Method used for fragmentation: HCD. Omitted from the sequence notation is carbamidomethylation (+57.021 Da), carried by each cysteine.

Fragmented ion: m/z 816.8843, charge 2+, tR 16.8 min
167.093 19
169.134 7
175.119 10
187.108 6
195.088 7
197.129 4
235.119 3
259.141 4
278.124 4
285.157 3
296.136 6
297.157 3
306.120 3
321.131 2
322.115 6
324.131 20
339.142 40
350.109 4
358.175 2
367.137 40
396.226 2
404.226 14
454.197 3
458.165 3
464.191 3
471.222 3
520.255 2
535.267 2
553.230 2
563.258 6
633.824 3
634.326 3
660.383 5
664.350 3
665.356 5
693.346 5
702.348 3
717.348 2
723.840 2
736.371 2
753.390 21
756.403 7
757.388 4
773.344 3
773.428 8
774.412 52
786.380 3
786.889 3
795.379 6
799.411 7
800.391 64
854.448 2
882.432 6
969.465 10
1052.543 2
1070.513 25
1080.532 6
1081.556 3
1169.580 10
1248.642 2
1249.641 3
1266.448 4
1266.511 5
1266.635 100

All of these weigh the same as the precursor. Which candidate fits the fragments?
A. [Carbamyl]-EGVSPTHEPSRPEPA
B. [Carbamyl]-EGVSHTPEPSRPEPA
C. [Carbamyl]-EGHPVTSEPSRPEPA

C, [Carbamyl]-EGHPVTSEPSRPEPA.

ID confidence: secure
Fragment matches: 187.11 = y2 +PA, 753.39 = y7, 882.43 = y8 +E, 969.47 = y9 +S, 1070.51 = y10 +T, 1169.58 = y11 +V, 1266.64 = y12 +P, 633.82 = y12^2, 702.35 = y13^2 +H, 367.14 = b3 +[Carbamyl]-EGH, 464.19 = b4 +P, 563.26 = b5 +V, 723.84 = b13^2, 693.35 = y13-H2O^2, 339.14 = a3, 535.27 = a5, 167.09 = GH-CO internal, 169.13 = PV-CO internal, 195.09 = GH internal, 197.13 = PV internal, 235.12 = HP internal, 634.33 = y12^2 M+1